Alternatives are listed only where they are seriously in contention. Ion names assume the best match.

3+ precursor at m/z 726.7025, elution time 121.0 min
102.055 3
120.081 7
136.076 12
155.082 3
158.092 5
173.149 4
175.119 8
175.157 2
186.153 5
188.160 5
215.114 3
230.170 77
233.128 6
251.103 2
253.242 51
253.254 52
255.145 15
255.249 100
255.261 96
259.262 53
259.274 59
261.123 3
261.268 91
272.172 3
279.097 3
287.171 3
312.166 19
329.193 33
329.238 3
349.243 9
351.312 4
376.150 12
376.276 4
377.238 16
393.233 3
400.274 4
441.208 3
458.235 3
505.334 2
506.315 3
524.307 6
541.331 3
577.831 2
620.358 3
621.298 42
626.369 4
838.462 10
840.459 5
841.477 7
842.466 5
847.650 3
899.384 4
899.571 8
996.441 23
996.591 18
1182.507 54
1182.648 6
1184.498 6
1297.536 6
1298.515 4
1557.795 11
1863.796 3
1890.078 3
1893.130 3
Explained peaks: y1 = 175.119, y2 = 272.172, y3 = 329.193, y4 = 458.235, y5 = 621.298, y7 = 899.384, y8 = 996.441, y10 = 1182.507, y11 = 1297.536, b1 = 377.238, b2 = 524.307, b4 = 996.591, b6 = 1182.648, b9 = 1557.795, y1-NH3 = 158.092, y2-NH3 = 255.145, y3-NH3 = 312.166, y4-NH3 = 441.208, a1 = 349.243, internal PYD = 376.150, internal FK(+229.16)N(+0.98) = 620.358, immonium E = 102.055, immonium F = 120.081, immonium Y = 136.076, whole tag = 230.170
Proposed peptide: (+229.16)-FFK(+229.16)N(+0.98)GEPYDYEGPR
Posterior probability: 0.99
PTMs: a TMT 6/10/11-plex tag on the N-terminus, a TMT 6/10/11-plex tag on K3 and deamidation on N4
Molecular formula: C96[13C]8H146N20[15N]2O29
Calculated mass: 2177.0835 Da
Mass error: +1.0 ppm
Intensity explained: 39%
Cleavages seen: 11 of 13
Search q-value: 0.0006
Species: Mytilus galloprovincialis

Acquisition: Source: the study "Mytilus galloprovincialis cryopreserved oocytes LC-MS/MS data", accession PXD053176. Sample organism: Mytilus galloprovincialis. The study tests how two cryoprotectants, dimethyl sulfoxide and ethylene glycol, affect Mediterranean mussel oocytes, either alone with flash freezing or followed by monitored slow freezing, against seawater controls. Oocytes from four females were split into five treatments. The 20 samples were TMT-labelled and pooled, so each run holds a mix of conditions. Experimental condition: material: oocytes; multiplexed conditions: seawater control, DMSO 1.5 M, ethylene glycol 1.5 M, each cryoprotectant with flash freezing or monitored slow freezing; fraction: 4. The peptides come from proteins digested with trypsin. Measurements were performed with LTQ Orbitrap Elite as the instrument.